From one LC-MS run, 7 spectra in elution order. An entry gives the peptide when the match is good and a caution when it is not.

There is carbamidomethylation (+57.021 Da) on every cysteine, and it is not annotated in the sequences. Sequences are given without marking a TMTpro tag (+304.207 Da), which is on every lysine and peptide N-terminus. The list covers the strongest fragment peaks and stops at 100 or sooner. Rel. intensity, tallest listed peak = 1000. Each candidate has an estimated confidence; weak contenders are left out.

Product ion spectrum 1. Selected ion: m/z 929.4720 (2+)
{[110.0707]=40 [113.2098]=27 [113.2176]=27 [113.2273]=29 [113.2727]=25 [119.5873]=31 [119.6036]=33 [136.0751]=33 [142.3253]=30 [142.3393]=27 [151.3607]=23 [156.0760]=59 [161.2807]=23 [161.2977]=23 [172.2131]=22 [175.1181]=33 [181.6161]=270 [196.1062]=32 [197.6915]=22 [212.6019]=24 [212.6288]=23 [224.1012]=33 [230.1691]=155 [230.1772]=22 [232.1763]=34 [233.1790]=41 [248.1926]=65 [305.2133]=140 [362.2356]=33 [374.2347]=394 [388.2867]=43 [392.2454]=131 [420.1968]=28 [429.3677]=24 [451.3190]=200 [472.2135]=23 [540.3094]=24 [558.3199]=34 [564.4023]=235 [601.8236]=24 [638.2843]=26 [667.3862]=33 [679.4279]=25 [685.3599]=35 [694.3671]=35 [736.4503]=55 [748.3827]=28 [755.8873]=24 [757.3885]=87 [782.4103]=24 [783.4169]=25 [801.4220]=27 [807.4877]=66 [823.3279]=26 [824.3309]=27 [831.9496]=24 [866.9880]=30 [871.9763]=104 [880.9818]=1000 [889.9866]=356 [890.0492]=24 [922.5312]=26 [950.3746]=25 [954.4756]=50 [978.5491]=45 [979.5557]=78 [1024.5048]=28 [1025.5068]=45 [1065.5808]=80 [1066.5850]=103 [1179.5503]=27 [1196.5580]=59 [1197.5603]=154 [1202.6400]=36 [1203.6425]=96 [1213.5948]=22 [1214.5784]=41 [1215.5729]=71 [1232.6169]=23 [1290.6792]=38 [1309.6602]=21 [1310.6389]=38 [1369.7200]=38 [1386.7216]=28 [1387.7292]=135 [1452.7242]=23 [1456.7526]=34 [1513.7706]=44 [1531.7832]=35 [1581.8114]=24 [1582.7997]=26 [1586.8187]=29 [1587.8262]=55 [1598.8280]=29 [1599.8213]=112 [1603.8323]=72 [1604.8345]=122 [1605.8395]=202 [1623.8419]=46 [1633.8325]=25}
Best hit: S[+79.9663]PSHSGNAGDLK
How sure: 0.99
Monoisotopic mass: 1856.9279 Da | Mass error: +0.8 ppm
Annotated peaks: 110.0707 = imm H, 305.2133 = tag ion, 451.3190 = y1, 472.2135 = b1, 558.3199 = b3-H3PO4, 564.4023 = y2, 601.8236 = y9²⁺, 638.2843 = b3-H2O, 679.4279 = y3, 736.4503 = y4, 782.4103 = b5-H3PO4, 807.4877 = y5, 978.5491 = y7, 1024.5048 = b8-H3PO4, 1065.5808 = y8, 1066.5850 = y8 iso1, 1196.5580 = b10-H3PO4, 1202.6400 = y9, 1386.7216 = y11

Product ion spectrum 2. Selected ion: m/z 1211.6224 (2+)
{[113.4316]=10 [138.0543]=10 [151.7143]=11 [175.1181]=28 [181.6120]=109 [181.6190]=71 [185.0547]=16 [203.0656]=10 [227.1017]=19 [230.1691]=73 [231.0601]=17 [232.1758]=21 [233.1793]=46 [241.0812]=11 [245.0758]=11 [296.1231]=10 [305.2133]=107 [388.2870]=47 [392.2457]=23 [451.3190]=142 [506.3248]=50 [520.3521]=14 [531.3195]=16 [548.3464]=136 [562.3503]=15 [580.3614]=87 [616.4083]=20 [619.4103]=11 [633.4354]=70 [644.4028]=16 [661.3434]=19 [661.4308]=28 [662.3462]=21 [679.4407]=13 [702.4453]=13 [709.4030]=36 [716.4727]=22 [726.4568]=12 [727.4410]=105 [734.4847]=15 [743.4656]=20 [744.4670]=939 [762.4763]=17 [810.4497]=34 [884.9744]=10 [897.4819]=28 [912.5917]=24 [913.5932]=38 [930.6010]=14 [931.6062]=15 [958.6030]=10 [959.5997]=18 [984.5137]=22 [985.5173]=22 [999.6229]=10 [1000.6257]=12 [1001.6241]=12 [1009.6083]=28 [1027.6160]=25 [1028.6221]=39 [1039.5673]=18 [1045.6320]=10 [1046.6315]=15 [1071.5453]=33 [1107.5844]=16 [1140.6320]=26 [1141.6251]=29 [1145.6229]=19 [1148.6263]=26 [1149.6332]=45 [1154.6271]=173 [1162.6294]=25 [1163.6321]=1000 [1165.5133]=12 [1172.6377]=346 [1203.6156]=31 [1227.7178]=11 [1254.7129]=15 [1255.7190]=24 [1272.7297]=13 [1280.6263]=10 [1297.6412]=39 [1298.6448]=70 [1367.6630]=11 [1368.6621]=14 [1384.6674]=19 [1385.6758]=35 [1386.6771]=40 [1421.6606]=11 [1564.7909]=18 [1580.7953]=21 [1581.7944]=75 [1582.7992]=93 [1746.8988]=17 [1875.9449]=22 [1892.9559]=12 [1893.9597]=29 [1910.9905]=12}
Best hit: SRLT[+79.9663]PVSPESSSTEEK
How sure: 0.80
Runners-up: SRLTPVS[+79.9663]PESSSTEEK - 0.15
The doubt is over which residue is modified.
Annotated peaks (first sequence): 305.2133 = tag ion, 392.2457 = b1, 451.3190 = y1, 520.3521 = a2, 531.3195 = b2-NH3, 548.3464 = b2, 562.3503 = y2-H2O, 580.3614 = y2, 633.4354 = a3, 644.4028 = b3-NH3, 661.4308 = b3, 709.4030 = y3, 744.4670 = b4-H3PO4, 810.4497 = y4, 897.4819 = y5, 984.5137 = y6, 985.5173 = y6 iso1, 1027.6160 = b7-H3PO4, 1071.5453 = y7, 1107.5844 = b7-H2O, 1162.6294 = precursor-H3PO4²⁺, 1280.6263 = y9-NH3, 1297.6412 = y9, 1384.6674 = y10, 1580.7953 = y12

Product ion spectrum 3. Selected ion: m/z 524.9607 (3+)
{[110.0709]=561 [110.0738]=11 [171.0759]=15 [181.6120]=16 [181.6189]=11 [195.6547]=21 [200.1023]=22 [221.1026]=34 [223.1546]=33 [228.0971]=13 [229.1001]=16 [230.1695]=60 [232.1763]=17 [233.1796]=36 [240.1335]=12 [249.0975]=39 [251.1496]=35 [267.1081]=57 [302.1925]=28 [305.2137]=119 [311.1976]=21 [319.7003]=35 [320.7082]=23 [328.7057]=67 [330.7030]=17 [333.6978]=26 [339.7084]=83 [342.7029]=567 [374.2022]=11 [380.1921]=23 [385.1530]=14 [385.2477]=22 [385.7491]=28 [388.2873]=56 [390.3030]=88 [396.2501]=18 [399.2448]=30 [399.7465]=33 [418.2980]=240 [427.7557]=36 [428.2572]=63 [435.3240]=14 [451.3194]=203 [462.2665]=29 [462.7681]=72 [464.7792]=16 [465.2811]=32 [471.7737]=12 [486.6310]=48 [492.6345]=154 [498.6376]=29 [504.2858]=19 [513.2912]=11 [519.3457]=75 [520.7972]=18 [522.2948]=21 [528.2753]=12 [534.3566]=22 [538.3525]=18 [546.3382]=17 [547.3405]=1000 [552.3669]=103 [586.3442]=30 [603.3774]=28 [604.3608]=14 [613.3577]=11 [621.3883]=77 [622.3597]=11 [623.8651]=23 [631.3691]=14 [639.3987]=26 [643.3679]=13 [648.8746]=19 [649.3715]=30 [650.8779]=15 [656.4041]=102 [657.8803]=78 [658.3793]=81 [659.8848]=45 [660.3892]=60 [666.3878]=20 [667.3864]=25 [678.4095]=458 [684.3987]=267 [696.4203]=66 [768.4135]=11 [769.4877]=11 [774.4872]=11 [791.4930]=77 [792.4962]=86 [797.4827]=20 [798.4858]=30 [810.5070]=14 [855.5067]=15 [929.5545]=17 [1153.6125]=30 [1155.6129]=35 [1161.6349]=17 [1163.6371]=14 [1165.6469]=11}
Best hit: IEHLGS[+79.9663]TK
How sure: 0.99
Monoisotopic mass: 1571.8570 Da | Mass error: +2.1 ppm
Annotated peaks: 110.0709 = imm H, 223.1546 = int HL-CO, 249.0975 = int EH-H2O, 251.1496 = int HL, 267.1081 = int EH, 305.2137 = tag ion, 311.1976 = y3-H3PO4²⁺, 333.6978 = b3-H2O²⁺, 339.7084 = y4-H3PO4²⁺, 342.7029 = b3²⁺, 380.1921 = int EHL, 390.3030 = a1, 396.2501 = y5-H3PO4²⁺, 399.2448 = b4²⁺, 418.2980 = b1, 427.7557 = b5²⁺, 451.3194 = y1, 462.2665 = b6-H3PO4²⁺, 464.7792 = y6-H3PO4²⁺, 519.3457 = a2, 534.3566 = y2-H2O, 547.3405 = b2, 552.3669 = y2, 621.3883 = y3-H3PO4, 656.4041 = a3, 666.3878 = b3-H2O, 678.4095 = y4-H3PO4, 684.3987 = b3, 769.4877 = a4, 791.4930 = y5-H3PO4, 797.4827 = b4

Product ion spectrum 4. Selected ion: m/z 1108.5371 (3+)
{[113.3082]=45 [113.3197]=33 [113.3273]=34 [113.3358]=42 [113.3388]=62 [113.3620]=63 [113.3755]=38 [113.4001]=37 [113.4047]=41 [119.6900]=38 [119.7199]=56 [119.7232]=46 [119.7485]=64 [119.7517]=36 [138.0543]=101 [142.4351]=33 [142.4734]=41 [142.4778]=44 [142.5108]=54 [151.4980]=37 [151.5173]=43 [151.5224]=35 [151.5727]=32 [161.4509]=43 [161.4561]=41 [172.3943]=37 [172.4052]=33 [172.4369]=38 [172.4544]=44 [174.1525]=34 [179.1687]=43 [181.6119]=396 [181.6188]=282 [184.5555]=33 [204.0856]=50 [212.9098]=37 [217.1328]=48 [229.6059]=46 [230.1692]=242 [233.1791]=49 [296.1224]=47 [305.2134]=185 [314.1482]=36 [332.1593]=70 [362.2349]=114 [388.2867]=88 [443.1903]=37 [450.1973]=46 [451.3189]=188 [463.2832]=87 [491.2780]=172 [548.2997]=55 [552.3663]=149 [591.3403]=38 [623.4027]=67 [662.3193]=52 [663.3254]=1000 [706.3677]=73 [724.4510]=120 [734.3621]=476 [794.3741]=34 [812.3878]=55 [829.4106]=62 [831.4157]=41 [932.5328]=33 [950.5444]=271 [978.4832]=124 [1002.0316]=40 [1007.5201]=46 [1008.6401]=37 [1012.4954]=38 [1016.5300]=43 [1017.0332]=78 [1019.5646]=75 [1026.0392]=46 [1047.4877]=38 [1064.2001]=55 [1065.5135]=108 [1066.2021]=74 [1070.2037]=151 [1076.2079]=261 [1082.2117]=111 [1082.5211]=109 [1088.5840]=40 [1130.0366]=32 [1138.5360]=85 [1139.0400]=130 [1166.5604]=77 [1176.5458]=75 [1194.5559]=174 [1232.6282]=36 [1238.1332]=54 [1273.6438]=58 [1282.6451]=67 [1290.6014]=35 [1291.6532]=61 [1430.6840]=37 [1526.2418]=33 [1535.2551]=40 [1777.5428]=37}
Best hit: GEGDAPFSEPGTTSTQRPSS[+79.9663]PETATK
How sure: 0.90
Monoisotopic mass: 3322.5852 Da | Mass error: +1.3 ppm
Annotated peaks: 305.2134 = tag ion, 314.1482 = int PFS-H2O, 332.1593 = int PFS, 362.2349 = b1, 451.3189 = y1, 463.2832 = a2, 491.2780 = b2, 548.2997 = b3, 552.3663 = y2, 623.4027 = y3, 663.3254 = b4, 706.3677 = a5, 724.4510 = y4, 734.3621 = b5, 831.4157 = b6, 932.5328 = y6-H2O, 950.5444 = y6, 978.4832 = b7, 1016.5300 = y17-H3PO4²⁺, 1017.0332 = y17-H3PO4²⁺ iso1, 1019.5646 = y7-H3PO4, 1065.5135 = b8, 1130.0366 = y18²⁺, 1138.5360 = b20-H3PO4²⁺, 1139.0400 = b20-H3PO4²⁺ iso1, 1166.5604 = a9, 1176.5458 = b9-H2O, 1194.5559 = b9

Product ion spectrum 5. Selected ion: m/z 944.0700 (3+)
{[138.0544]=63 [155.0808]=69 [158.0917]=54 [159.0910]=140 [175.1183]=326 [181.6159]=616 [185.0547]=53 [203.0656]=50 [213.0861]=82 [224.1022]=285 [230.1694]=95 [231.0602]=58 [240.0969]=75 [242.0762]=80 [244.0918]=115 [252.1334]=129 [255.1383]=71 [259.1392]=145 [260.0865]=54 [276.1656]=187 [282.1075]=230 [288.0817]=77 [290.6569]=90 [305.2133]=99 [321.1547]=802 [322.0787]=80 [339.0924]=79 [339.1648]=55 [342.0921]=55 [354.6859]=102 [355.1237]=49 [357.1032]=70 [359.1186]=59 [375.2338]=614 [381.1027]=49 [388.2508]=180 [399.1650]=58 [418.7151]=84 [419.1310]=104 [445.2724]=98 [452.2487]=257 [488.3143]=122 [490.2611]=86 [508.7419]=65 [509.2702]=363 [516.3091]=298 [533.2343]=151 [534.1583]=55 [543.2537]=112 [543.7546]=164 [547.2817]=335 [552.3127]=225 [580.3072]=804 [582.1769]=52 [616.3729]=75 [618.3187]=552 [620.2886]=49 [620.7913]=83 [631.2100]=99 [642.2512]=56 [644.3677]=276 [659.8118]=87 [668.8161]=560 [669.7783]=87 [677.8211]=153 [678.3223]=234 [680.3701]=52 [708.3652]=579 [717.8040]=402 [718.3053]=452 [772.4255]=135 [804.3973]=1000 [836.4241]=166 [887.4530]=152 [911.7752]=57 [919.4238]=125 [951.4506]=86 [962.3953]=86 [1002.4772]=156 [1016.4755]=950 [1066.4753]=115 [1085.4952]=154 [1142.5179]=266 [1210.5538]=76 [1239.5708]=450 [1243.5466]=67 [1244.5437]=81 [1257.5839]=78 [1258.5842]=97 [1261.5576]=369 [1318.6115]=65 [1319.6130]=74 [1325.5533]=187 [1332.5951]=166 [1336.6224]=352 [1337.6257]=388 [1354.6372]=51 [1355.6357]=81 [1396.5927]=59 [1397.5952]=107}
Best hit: M[+15.9949]GAQQDDGSDAPPGS[+79.9663]PDWAGDVTR
How sure: 0.99
Monoisotopic mass: 2829.1874 Da | Mass error: +0.3 ppm
Annotated peaks: 155.0808 = int PG, 158.0917 = y1-NH3, 159.0910 = imm W, 175.1183 = y1, 185.0547 = int SD-H2O, 203.0656 = int SD, 213.0861 = int PD, 231.0602 = int DD, 242.0762 = int DGS-H2O, 244.0918 = int QD, 252.1334 = int PPG, 259.1392 = y2-NH3, 260.0865 = int DGS, 276.1656 = y2, 288.0817 = int DDG, 305.2133 = tag ion, 322.0787 = int PGS[+79.9663], 359.1186 = int QDD, 375.2338 = y3, 399.1650 = int PDW, 419.1310 = int PPGS[+79.9663], 445.2724 = b2-CH4SO, 452.2487 = b1, 490.2611 = y4, 508.7419 = y9²⁺, 509.2702 = b2, 516.3091 = b3-CH4SO, 534.1583 = int PGS[+79.9663]PD, 543.2537 = y10-H3PO4²⁺, 547.2817 = y5, 552.3127 = a3, 580.3072 = b3, 618.3187 = y6, 620.2886 = y12-H3PO4²⁺, 631.2100 = int PPGS[+79.9663]PD, 642.2512 = int PDWAGD, 644.3677 = b4-CH4SO, 668.8161 = y13-H3PO4²⁺, 680.3701 = a4, 708.3652 = b4, 717.8040 = y13²⁺, 718.3053 = y13²⁺ iso1, 772.4255 = b5-CH4SO, 804.3973 = y7, 836.4241 = b5, 887.4530 = b6-CH4SO, 919.4238 = y8, 951.4506 = b6, 1002.4772 = b7-CH4SO, 1016.4755 = y9, 1066.4753 = b7, 1085.4952 = y10-H3PO4, 1142.5179 = y11-H3PO4, 1239.5708 = y12-H3PO4, 1261.5576 = b10-CH4SO, 1325.5533 = b10, 1332.5951 = b11-CH4SO, 1336.6224 = y13-H3PO4, 1337.6257 = y13-H3PO4 iso1, 1396.5927 = b11

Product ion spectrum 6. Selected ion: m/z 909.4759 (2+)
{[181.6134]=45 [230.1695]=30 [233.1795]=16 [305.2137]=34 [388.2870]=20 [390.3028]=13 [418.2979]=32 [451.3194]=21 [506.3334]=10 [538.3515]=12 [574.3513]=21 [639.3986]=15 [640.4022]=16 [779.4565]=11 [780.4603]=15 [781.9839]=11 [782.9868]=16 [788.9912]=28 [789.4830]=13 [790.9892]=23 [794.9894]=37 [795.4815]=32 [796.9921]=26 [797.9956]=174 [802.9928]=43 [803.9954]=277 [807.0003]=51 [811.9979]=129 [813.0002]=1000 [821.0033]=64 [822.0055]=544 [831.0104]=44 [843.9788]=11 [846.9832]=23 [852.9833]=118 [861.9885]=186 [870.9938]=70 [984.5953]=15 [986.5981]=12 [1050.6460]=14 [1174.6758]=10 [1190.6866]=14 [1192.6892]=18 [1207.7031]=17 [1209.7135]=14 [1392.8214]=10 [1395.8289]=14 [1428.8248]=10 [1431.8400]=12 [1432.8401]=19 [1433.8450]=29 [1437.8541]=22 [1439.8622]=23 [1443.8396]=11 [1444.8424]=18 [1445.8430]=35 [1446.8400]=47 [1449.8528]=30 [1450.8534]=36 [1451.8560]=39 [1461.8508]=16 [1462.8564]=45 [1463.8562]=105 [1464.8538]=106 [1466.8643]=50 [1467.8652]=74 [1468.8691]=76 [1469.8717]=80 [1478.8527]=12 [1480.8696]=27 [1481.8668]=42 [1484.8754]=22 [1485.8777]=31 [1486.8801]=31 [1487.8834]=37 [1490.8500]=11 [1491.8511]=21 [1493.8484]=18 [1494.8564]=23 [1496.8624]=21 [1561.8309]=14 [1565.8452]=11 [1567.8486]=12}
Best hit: LS[+79.9663]SLRAS[+79.9663]TSK
How sure: 0.50
Runners-up: LSS[+79.9663]LRAS[+79.9663]TSK - 0.35; anything else - 0.15
The doubt is over which residue is modified.
Annotated peaks (first sequence): 305.2137 = tag ion, 390.3028 = a1, 418.2979 = b1, 451.3194 = y1, 538.3515 = y2, 574.3513 = b3-H3PO4, 639.3986 = y3, 779.4565 = y5-H3PO4

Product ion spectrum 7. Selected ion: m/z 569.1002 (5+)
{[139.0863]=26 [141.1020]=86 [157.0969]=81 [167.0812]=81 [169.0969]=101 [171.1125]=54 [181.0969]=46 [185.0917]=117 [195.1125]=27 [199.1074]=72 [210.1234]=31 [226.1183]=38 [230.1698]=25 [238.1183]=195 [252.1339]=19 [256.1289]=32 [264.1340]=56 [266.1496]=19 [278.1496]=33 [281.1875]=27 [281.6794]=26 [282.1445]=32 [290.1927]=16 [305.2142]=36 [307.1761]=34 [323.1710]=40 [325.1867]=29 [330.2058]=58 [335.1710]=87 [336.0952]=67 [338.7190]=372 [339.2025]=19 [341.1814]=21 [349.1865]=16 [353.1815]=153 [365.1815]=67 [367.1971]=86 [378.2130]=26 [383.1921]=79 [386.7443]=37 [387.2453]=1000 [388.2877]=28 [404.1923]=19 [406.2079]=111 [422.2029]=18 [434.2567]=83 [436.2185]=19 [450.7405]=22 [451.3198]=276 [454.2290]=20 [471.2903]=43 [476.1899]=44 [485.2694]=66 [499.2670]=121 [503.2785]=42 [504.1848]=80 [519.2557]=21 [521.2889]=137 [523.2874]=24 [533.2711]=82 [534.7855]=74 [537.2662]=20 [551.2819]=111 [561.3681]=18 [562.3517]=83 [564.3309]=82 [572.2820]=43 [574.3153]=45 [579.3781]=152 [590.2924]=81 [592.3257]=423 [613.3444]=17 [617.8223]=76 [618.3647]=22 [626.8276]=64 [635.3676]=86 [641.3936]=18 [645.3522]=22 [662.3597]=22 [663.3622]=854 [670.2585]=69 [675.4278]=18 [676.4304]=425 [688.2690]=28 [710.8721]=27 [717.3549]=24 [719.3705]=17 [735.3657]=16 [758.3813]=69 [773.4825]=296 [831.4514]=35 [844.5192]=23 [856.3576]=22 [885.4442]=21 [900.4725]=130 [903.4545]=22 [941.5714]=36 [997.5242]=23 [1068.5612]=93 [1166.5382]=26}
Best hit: ESAAPAS[+79.9663]PAPSPAPSPTPAPPQK
How sure: 0.99
Monoisotopic mass: 2840.4607 Da | Mass error: +1.4 ppm
Annotated peaks: 141.1020 = int AP-CO, 157.0969 = int PS-CO, 167.0812 = int PS-H2O, 169.0969 = int AP, 171.1125 = int PT-CO, 181.0969 = int PT-H2O, 185.0917 = int PS, 195.1125 = int PP, 199.1074 = int PT, 226.1183 = int PQ, 238.1183 = int APS-H2O, 256.1289 = int APS, 264.1340 = int PSP-H2O, 266.1496 = int PAP, 281.6794 = y2-NH3²⁺, 282.1445 = int PSP, 290.1927 = y2²⁺, 305.2142 = tag ion, 323.1710 = int PPQ, 330.2058 = y3-NH3²⁺, 336.0952 = int PAS[+79.9663], 338.7190 = y3²⁺, 353.1815 = int PAPS, 367.1971 = int PTPA, 383.1921 = int PSPT, 387.2453 = y4²⁺, 434.2567 = b1, 451.3198 = y1, 471.2903 = y6²⁺, 503.2785 = b2-H2O, 504.1848 = int PAS[+79.9663]PA, 521.2889 = b2, 537.2662 = int PSPAPS, 551.2819 = int PAPSPT, 561.3681 = y2-H2O, 562.3517 = y2-NH3, 564.3309 = a3, 574.3153 = b3-H2O, 579.3781 = y2, 592.3257 = b3, 635.3676 = a4, 645.3522 = b4-H2O, 663.3622 = b4, 676.4304 = y3, 773.4825 = y4, 831.4514 = b6, 844.5192 = y5, 900.4725 = b7-H3PO4, 941.5714 = y6, 997.5242 = b8-H3PO4, 1068.5612 = b9-H3PO4, 1166.5382 = b9

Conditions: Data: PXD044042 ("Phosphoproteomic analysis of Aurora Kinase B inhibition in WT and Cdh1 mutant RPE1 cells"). Sampled organism(s): Homo sapiens. Sample details: strain: RPE1; material: cells; tmt mix: wild type and Cdh1 mutant, barasertib and untreated. The proteins underwent trypsin digestion. How were the spectra acquired? On Orbitrap Eclipse, using HCD.